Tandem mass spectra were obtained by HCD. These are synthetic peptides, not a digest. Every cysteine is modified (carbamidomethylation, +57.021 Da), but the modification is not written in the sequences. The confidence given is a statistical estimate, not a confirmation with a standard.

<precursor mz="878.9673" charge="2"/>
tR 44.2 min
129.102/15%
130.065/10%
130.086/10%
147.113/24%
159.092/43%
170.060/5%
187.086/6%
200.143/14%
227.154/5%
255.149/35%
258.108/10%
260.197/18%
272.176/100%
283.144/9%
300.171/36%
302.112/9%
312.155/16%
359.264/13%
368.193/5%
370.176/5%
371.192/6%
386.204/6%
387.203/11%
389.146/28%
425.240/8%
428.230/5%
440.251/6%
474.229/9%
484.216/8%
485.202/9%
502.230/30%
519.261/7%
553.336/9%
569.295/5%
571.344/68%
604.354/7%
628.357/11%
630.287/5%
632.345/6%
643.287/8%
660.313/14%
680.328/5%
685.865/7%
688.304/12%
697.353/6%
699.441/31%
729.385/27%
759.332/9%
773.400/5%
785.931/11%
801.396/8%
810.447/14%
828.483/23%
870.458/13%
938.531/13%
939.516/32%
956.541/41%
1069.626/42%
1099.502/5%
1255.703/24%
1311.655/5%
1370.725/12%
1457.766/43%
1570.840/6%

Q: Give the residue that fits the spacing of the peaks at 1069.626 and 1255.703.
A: For a gap of 186.077, the match is tryptophan (W), with residue mass 186.079.

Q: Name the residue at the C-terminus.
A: Residue: lysine (K).

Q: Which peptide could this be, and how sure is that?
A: {"WLSDWIQEKPDVIK": "confident, 99%"}

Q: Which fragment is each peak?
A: 129.102 y1-H2O; 130.086 y1-NH3; 147.113 y1; 159.092 immonium W; 258.108 internal QE; 260.197 y2; 272.176 a2; 300.171 b2; 302.112 internal DW; 312.155 internal PDV; 359.264 y3; 368.193 internal QEK-H2O; 371.192 internal IQE; 386.204 internal QEK; 387.203 b3; 389.146 internal SDW; 425.240 internal PDVI; 428.230 internal WIQ; 440.251 internal KPDV; 484.216 b4-H2O; 502.230 b4; 553.336 y5-H2O; 571.344 y5; 628.357 y10²⁺; 660.313 a5; 685.865 y11²⁺; 688.304 b5; 699.441 y6; 729.385 y12²⁺; 773.400 a6; 785.931 y13²⁺; 801.396 b6; 828.483 y7; 870.458 parent-NH3²⁺; 938.531 y8-H2O; 939.516 y8-NH3; 956.541 y8; 1069.626 y9; 1255.703 y10; 1370.725 y11; 1457.766 y12; 1570.840 y13

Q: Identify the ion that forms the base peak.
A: The ion at m/z 272.176 is a2, corresponding to the first 2 residues (WL), charge 1+, minus CO.

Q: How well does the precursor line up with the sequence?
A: Expected m/z 878.9671; deviation +0.3 ppm.